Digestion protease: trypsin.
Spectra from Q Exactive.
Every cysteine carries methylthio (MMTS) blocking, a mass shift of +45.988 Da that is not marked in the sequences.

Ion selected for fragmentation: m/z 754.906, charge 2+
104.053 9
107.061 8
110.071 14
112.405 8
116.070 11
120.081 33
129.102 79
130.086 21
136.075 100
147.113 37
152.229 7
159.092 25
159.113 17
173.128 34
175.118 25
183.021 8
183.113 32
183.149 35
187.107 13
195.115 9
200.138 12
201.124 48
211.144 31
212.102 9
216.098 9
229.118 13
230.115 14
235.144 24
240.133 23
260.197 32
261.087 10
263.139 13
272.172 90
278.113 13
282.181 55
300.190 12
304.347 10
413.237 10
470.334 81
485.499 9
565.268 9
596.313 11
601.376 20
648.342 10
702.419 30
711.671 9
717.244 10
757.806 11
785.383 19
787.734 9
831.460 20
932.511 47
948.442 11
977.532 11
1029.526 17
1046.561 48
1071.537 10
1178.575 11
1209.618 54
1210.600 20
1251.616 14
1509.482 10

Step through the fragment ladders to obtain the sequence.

For the precursor at m/z 754.906 in charge state 2+, the neutral mass is 1507.797 Da.

With water plus a proton (19.018) as the starting point, the y ladder from the C-terminus reads:
y1 147.113: +128.095 = K
y2 260.197: +113.084 = L/I
y4 470.334: +210.137 = perhaps L/I + P (order unknown)
y5 601.376: +131.042 = M
y6 702.419: +101.043 = T
y7 831.460: +129.041 = E
y8 932.511: +101.051 = T
y9 1046.561: +114.050 = N
y10 1209.618: +163.057 = Y
Last y ion to whole peptide (MH+): 299.19 = a gap of unknown composition

From the N-terminus, the b series, with one proton (1.007) as its origin:
b2 201.124: +200.117 = perhaps L/I + S, or T + V (order unknown)
b3 300.190: +99.066 = V

Combined: <gap 200.117>VYNTETM<gap 210.137>LK. These steps give only the mass of each gap. Leu and Ile weigh the same, so both are written L.

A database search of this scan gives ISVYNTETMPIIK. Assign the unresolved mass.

The gap of 200.117 is IS, calculated 200.116.
The gap of 210.137 is PI, calculated 210.137.
The peptide's calculated mass is 1507.796 Da.

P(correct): 99%
Identified fragments: 104.05 -> immonium M, 129.10 -> y(1)-H2O, 130.09 -> y(1)-NH3, 136.08 -> immonium Y, 147.11 -> y(1), 159.11 -> int SV-CO, 173.13 -> a(2), 183.11 -> b(2)-H2O, 183.15 -> int PI-CO, 187.11 -> int SV, 201.12 -> b(2), 211.14 -> int PI, 216.10 -> int NT, 235.14 -> int VY-CO, 260.20 -> y(2), 263.14 -> int VY, 278.11 -> int YN, 282.18 -> b(3)-H2O, 300.19 -> b(3), 470.33 -> y(4), 596.31 -> y(10)-H2O^2, 601.38 -> y(5), 702.42 -> y(6), 831.46 -> y(7), 932.51 -> y(8), 1029.53 -> y(9)-NH3, 1046.56 -> y(9), 1209.62 -> y(10)